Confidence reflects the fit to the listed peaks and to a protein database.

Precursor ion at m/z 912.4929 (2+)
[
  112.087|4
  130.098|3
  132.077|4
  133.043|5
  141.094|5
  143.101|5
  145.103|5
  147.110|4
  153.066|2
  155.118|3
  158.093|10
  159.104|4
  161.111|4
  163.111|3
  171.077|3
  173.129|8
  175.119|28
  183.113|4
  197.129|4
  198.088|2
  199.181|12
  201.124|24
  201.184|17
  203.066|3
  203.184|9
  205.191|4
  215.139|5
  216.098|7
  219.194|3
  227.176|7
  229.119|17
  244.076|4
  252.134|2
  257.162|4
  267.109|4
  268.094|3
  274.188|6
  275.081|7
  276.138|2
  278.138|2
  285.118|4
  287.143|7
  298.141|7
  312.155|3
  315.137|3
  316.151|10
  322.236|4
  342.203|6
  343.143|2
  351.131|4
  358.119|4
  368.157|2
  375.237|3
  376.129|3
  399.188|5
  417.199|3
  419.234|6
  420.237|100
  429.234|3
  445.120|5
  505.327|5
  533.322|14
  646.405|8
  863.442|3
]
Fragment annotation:
b(1)	420.237
y(1)	175.119
b(2)	533.322
int. LSD	316.151
y(1)-NH3	158.093
b(3)	646.405
int. LSD-H2O	298.141
y(2)	274.188
a(2)	505.327
Imm-C(cam)	133.043
y(2)-NH3	257.162
int. TNC(cam)-H2O	358.119
Imm-R-NH3	112.087
int. LLSD	429.234
int. TNC(cam)	376.129
y(7)	863.442
int. SDLT	417.199
y(3)	375.237
Assignment: (itraq8)-DILLSDLTNC(cam)TVR
Conf.: 99%
Could also be: nothing close
Matched intensity: 47%
Backbone bonds with an ion: 7 of 12
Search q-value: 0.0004
Protein match: Tubulin-specific chaperone C (Tbcc, M0R7S2)
Observed mass: 1822.971 Da
Stretches of unproven order: L4-D6, L7-C10

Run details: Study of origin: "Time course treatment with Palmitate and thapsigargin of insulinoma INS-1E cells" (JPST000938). Taxonomy: Rattus rattus. Experimental condition: material: INS-1E insulinoma cells; strain: INS-1E. Digestion of the proteins employed trypsin. Instrument: LTQ Orbitrap Velos; fragmentation: HCD.